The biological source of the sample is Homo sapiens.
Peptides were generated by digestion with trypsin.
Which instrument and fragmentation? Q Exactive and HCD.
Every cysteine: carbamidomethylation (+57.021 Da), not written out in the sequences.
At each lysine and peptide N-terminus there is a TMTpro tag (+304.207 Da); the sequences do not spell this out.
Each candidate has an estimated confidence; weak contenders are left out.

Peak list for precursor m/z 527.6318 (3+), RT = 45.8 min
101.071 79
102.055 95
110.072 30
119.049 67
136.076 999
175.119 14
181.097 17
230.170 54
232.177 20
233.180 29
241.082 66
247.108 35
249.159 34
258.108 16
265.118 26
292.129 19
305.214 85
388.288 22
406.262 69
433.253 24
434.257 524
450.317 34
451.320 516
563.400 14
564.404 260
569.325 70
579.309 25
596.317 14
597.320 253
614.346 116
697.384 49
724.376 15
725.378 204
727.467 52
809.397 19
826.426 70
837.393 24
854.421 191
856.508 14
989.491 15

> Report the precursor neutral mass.
1579.874 Da [(m/z − 1.00728) × 3].

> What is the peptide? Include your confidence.
EYQEYLK - very high, 99%

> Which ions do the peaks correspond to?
[(136.076, "Y immonium"), (434.257, "b1"), (451.320, "y1"), (564.404, "y2"), (597.320, "b2"), (725.378, "b3"), (854.421, "b4"), (102.055, "E immonium"), (305.214, "cleaved tag"), (101.071, "Q immonium"), (826.426, "a4"), (569.325, "a2"), (406.262, "a1"), (727.467, "y3"), (697.384, "a3"), (579.309, "b2-H2O"), (837.393, "b4-NH3"), (292.129, "internal YQ"), (258.108, "internal QE"), (856.508, "y4")]